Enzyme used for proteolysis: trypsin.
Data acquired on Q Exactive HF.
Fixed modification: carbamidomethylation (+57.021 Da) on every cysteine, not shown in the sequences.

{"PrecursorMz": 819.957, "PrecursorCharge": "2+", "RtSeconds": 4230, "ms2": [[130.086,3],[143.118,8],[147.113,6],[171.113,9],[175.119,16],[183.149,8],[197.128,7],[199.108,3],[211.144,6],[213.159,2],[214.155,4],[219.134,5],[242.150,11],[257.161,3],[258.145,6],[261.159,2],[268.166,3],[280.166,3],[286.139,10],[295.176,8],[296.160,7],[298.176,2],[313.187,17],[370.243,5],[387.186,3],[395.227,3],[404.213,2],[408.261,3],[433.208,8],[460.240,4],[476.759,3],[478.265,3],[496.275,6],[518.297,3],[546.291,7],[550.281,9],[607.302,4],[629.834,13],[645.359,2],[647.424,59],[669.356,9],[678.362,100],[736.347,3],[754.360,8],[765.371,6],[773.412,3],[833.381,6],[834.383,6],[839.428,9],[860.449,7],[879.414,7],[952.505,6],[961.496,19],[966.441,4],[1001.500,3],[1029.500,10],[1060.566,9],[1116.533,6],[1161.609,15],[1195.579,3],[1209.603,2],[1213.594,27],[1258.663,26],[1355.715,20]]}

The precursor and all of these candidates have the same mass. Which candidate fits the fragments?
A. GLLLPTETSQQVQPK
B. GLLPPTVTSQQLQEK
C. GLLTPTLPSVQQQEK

Candidate B: GLLPPTVTSQQLQEK.

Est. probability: 99%
Identified fragments: y12 2+ = 678.362; y11 = 1258.663; y12 = 1355.715; y8 = 961.496; y10 = 1161.609; y11 2+ = 629.834; internal QL = 242.150; y9 = 1060.566; b2 = 171.113; y12-H2O 2+ = 669.356; internal LP-CO = 183.149; a2 = 143.118; y7 = 860.449; internal PPT = 296.160; internal LP = 211.144; y2-H2O = 258.145; y1 = 147.113; internal PPTVT = 496.275; internal QL-CO = 214.155; y3-NH3 = 387.186; internal PT = 199.108; y1-NH3 = 130.086; y6 = 773.412; internal PPTV = 395.227; internal PTV-H2O = 280.166; y3 = 404.213; y5 = 645.359; internal PTV = 298.176